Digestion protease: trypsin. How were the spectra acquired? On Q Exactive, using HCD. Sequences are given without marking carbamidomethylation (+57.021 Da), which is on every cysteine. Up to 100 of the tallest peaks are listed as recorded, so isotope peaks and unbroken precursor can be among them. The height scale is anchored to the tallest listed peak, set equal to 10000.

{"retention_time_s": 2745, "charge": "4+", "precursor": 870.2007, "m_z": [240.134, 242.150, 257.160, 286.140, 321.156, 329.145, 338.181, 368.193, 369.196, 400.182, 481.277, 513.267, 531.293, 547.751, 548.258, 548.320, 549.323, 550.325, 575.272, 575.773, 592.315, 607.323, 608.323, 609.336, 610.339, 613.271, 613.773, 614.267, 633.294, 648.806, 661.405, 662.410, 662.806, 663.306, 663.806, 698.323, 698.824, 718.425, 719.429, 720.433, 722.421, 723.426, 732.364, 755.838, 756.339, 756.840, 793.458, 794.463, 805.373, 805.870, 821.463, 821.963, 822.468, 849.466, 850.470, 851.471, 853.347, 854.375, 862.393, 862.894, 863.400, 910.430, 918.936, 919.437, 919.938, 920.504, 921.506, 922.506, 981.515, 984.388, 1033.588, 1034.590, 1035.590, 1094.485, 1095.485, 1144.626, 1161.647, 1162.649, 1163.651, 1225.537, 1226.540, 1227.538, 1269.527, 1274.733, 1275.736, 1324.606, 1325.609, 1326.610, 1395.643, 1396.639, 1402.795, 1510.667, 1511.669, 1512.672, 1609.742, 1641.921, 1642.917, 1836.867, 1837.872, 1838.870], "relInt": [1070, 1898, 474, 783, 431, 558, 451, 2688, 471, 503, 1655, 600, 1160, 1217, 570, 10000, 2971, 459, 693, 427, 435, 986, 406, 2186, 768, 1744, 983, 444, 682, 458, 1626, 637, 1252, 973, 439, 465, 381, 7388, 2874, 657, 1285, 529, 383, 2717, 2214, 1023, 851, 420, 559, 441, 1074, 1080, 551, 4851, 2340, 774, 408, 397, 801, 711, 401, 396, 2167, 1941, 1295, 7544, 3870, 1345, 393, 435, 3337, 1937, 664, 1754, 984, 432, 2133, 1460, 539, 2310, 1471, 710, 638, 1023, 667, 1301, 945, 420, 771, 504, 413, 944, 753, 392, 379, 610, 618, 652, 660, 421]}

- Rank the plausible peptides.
  LQVEHPCTEMVADVNLPAAQLQIAMGIPLYR
P(correct): 99%
Next best: none found

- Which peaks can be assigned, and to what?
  [(240.13, "internal PAA"), (242.15, "b2"), (286.14, "internal VAD"), (321.16, "y2-NH3"), (329.15, "internal DVN"), (338.18, "y2"), (368.19, "internal PAAQ"), (369.20, "internal PAAQ isotope"), (400.18, "internal ADVN"), (481.28, "internal PAAQL"), (531.29, "y4-NH3"), (547.75, "b9 2+"), (548.26, "b9 2+ isotope"), (548.32, "y4"), (549.32, "y4 isotope"), (550.33, "y4 2nd isotope"), (607.32, "b5"), (608.32, "b5 isotope"), (609.34, "internal PAAQLQ"), (610.34, "internal PAAQLQ isotope"), (613.27, "b10 2+"), (613.77, "b10 2+ isotope"), (661.41, "y5"), (662.41, "y5 isotope"), (662.81, "b11 2+"), (663.31, "b11 2+ isotope"), (663.81, "b11 2+ 2nd isotope"), (698.32, "b12 2+"), (698.82, "b12 2+ isotope"), (718.43, "y6"), (719.43, "y6 isotope"), (720.43, "y6 2nd isotope"), (755.84, "b13 2+"), (756.34, "b13 2+ isotope"), (756.84, "b13 2+ 2nd isotope"), (805.37, "b14 2+"), (805.87, "b14 2+ isotope"), (821.46, "y15 2+"), (821.96, "y15 2+ isotope"), (822.47, "y15 2+ 2nd isotope"), (849.47, "y7"), (850.47, "y7 isotope"), (851.47, "y7 2nd isotope"), (862.39, "b15 2+"), (862.89, "b15 2+ isotope"), (863.40, "b15 2+ 2nd isotope"), (910.43, "b16-NH3 2+"), (918.94, "b16 2+"), (919.44, "b16 2+ isotope"), (919.94, "b16 2+ 2nd isotope"), (920.50, "y8"), (921.51, "y8 isotope"), (922.51, "y8 2nd isotope"), (1033.59, "y9"), (1034.59, "y9 isotope"), (1035.59, "y9 2nd isotope"), (1144.63, "y10-NH3"), (1161.65, "y10"), (1162.65, "y10 isotope"), (1163.65, "y10 2nd isotope"), (1225.54, "b10"), (1226.54, "b10 isotope"), (1227.54, "b10 2nd isotope"), (1274.73, "y11"), (1275.74, "y11 isotope"), (1324.61, "b11"), (1325.61, "b11 isotope"), (1326.61, "b11 2nd isotope"), (1395.64, "b12"), (1396.64, "b12 isotope"), (1402.80, "y12"), (1510.67, "b13"), (1511.67, "b13 isotope"), (1512.67, "b13 2nd isotope"), (1609.74, "b14"), (1641.92, "y15"), (1642.92, "y15 isotope"), (1836.87, "b16"), (1837.87, "b16 isotope"), (1838.87, "b16 2nd isotope")]

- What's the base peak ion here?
  m/z 548.320 is due to y4, that is, the last 4 residues (PLYR), charge 1+.

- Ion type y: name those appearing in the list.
  y2, y4, y5, y6, y7, y8, y9, y10, y11, y12 and y15.